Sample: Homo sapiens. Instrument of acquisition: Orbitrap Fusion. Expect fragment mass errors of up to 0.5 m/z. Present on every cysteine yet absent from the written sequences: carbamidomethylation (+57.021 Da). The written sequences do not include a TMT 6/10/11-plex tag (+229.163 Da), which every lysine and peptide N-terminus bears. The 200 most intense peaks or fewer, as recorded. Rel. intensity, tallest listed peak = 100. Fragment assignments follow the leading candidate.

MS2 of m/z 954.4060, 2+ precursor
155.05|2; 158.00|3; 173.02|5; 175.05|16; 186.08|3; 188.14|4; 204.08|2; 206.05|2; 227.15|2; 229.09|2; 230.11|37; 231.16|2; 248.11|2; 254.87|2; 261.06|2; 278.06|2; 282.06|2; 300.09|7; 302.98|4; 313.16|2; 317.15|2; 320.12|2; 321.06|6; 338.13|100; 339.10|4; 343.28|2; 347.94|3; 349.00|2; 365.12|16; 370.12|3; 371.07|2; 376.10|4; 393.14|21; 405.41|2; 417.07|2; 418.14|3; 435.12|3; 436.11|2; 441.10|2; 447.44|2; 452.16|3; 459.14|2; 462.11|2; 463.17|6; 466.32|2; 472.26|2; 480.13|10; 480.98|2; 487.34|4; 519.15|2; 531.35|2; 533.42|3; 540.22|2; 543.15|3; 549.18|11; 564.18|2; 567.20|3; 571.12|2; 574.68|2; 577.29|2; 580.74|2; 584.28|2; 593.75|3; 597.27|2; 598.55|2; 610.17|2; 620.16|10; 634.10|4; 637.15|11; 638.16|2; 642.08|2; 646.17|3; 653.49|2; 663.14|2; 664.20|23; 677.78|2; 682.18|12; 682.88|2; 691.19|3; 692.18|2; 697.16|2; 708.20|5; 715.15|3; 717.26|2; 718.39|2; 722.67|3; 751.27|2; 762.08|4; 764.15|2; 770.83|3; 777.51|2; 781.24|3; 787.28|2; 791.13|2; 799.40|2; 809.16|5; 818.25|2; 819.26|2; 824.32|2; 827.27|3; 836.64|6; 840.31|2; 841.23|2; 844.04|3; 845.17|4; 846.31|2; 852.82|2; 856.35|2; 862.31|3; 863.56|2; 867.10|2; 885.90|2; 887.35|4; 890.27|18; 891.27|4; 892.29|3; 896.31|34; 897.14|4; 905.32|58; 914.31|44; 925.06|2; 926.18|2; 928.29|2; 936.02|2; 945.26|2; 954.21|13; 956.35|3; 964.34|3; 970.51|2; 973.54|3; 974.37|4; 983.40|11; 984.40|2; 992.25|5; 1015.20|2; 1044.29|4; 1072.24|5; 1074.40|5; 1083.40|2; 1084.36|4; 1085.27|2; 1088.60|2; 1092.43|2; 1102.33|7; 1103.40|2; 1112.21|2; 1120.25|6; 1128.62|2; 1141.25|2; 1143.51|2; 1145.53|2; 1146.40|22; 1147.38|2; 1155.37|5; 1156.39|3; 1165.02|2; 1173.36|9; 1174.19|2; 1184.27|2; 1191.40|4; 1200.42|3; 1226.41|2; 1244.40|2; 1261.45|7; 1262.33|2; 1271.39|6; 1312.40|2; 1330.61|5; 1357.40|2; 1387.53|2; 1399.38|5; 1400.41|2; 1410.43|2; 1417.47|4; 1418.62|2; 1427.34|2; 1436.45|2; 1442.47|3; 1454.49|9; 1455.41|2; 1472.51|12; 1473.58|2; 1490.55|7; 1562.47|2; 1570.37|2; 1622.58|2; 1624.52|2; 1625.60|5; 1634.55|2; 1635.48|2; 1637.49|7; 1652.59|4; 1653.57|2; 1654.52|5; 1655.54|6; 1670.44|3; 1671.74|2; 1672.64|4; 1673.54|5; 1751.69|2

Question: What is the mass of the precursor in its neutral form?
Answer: 1906.797 Da, where the mass equals 2 times (m/z − 1.00728).

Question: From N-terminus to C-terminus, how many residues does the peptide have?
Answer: The peptide has 13 residues.

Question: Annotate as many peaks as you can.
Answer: {"175.05": "y_1", "338.13": "y_2", "637.15": "y_5", "708.20": "y_6", "983.40": "y_8", "1146.40": "y_9", "1261.45": "y_10", "393.14": "b_1", "480.13": "b_2", "1072.24": "b_6", "1200.42": "b_7", "1271.39": "b_8", "158.00": "y_1-NH3", "320.12": "y_2-H2O", "321.06": "y_2-NH3", "435.12": "y_3-H2O", "620.16": "y_5-NH3", "691.19": "y_6-NH3", "1330.61": "y_11-H3PO4", "1417.47": "y_12-H3PO4", "549.18": "b_3-H3PO4", "664.20": "b_4-H3PO4", "827.27": "b_5-H3PO4", "974.37": "b_6-H3PO4", "1102.33": "b_7-H3PO4", "1173.36": "b_8-H3PO4", "1472.51": "b_11-H3PO4", "365.12": "a_1", "452.16": "a_2", "905.32": "precursor-H3PO4++", "480.98": "b_2 iso1", "638.16": "y_5 iso1", "984.40": "y_8 iso1", "1103.40": "b_7-H3PO4 iso1", "1147.38": "y_9 iso1", "1174.19": "b_8-H3PO4 iso1", "1262.33": "y_10 iso1", "1418.62": "y_12-H3PO4 iso1", "1473.58": "b_11-H3PO4 iso1"}

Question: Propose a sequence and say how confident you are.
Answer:
* YSS[+79.9663]DYFQAPSDYR 0.98

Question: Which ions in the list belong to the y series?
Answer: y1, y2, y5, y6, y8, y9 and y10.

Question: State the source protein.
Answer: Galectin-3-binding protein (LGALS3BP, Q08380), residues 442 to 454.